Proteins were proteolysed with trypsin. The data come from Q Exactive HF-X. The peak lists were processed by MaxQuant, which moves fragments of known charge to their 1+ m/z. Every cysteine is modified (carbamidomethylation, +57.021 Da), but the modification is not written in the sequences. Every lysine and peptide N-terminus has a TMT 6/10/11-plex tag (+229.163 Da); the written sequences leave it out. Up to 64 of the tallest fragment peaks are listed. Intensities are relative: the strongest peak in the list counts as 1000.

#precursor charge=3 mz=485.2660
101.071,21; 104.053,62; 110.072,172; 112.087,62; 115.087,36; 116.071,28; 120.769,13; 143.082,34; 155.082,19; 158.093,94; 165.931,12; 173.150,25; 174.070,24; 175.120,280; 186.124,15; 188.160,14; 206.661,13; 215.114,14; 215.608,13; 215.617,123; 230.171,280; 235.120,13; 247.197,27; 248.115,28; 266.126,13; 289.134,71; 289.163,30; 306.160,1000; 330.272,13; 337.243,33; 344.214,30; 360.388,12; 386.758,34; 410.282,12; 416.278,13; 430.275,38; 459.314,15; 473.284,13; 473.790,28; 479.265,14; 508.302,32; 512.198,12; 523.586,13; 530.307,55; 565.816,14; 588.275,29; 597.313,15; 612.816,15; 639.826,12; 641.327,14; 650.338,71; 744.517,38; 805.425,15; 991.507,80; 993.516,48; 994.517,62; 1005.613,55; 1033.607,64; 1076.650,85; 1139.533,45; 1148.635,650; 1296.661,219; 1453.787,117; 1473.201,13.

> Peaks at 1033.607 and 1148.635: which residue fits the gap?
Here the gap is 115.028, a match for aspartate (D) with its residue mass of 115.027.

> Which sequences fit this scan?
NKASSSDMR, 99%

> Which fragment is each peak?
y1 = 175.120 | y2 = 306.160 | b1 = 344.214 | b3++ = 386.758 | b4++ = 430.275 | b5++ = 473.790 | b6 = 1033.607 | b7 = 1148.635 | y1-NH3 = 158.093 | y2-NH3 = 289.134 | b6-H2O++ = 508.302 | b7-H2O++ = 565.816 | a3 = 744.517 | a6 = 1005.613 | precursor-H2O+++ = 479.265 | precursor = 1453.787 | Imm-M = 104.053 | Imm-R-NH3 = 112.087 | cleaved tag = 230.171

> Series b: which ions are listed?
b1, b3, b4, b5, b6 and b7.

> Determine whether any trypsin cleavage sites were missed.
1 skipped, after K2.